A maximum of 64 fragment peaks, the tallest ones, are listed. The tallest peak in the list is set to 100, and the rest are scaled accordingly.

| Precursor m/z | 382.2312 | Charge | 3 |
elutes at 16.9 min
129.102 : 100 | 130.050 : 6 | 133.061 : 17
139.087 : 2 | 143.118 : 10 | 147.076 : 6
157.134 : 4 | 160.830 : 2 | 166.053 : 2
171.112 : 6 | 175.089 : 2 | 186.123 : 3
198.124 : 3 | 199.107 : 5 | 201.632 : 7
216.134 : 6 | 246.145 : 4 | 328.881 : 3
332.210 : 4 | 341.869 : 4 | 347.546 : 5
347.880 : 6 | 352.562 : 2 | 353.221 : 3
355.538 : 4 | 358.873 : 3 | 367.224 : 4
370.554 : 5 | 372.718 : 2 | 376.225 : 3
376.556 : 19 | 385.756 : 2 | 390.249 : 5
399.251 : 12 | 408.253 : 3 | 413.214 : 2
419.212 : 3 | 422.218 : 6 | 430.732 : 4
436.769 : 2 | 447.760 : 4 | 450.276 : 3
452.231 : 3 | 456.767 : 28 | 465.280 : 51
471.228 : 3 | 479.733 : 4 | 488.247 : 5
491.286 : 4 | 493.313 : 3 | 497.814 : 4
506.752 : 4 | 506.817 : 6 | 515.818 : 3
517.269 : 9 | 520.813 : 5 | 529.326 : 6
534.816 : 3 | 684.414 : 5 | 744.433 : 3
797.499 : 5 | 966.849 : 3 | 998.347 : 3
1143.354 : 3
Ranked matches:
* SKGKVRDKLN, probability 99%
Mass error: -0.6 ppm
Intensity explained: 37%
From protein: Small ribosomal subunit protein eS25 (RPS25, P62851)
Measured neutral mass: 1143.672 Da
Annotation:
y1+ 133.06
y2+ 246.15
y6+ 744.43
y6++ 372.72
y7++ 436.77
y8++ 465.28
y9++ 529.33
y9+++ 353.22
b2+ 216.13
b8++ 450.28
b9++ 506.82
y8-NH3++ 456.77
y9-NH3++ 520.81
b2-H2O+ 198.12
b2-NH3+ 199.11
b9-H2O++ 497.81
precursor-H2O+++ 376.23
precursor-NH3+++ 376.56

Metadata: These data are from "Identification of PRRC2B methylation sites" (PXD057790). Derived from Homo sapiens. Anti-HA immunoprecipitation from HEK 293T cells; S-trap digestion with chymotrypsin, reduction and alkylation, Oasis HLB cleanup; nanoAcquity nanoLC on Q Exactive Plus, DDA Top10; Proteome Discoverer search for arginine methylation. Recorded for this sample: strain: HEK 293T; extract: chymotrypsin digest. Proteolytic enzyme: chymotrypsin. Which fragmentation method? HCD.